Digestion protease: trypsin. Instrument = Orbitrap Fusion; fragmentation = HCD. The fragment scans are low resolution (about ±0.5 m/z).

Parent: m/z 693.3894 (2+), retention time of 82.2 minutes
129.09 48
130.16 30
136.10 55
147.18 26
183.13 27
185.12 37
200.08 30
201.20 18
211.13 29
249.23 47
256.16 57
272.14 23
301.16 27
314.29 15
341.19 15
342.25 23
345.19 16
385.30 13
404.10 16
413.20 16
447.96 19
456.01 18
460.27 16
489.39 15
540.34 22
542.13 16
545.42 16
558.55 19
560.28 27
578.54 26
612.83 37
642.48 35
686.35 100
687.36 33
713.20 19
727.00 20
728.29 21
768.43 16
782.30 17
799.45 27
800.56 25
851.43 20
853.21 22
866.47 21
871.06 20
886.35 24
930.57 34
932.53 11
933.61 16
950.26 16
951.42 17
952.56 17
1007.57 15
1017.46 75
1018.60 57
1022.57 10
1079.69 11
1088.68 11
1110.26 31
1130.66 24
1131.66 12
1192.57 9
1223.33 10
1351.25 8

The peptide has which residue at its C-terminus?
The residue is lysine (K).

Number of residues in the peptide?
The peptide is 13 residues long.

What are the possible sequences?
AALLSMLPEDVVK, very high

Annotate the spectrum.
y(1)+ = 147.18, y(3)+ = 345.19, y(4)+ = 460.27, y(6)+ = 686.35, y(7)+ = 799.45, y(8)+ = 930.57, y(9)+ = 1017.46, y(10)+ = 1130.66, b(3)+ = 256.16, y(1)-H2O+ = 129.09, a(4)+ = 341.19, y(6)+ isotope = 687.36, y(9)+ isotope = 1018.60, y(10)+ isotope = 1131.66

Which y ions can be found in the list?
y1, y3, y4, y6, y7, y8, y9 and y10.

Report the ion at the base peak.
The ion observed at m/z 686.35 is y(6)+. It represents the last 6 residues (PEDVVK), charge 1+.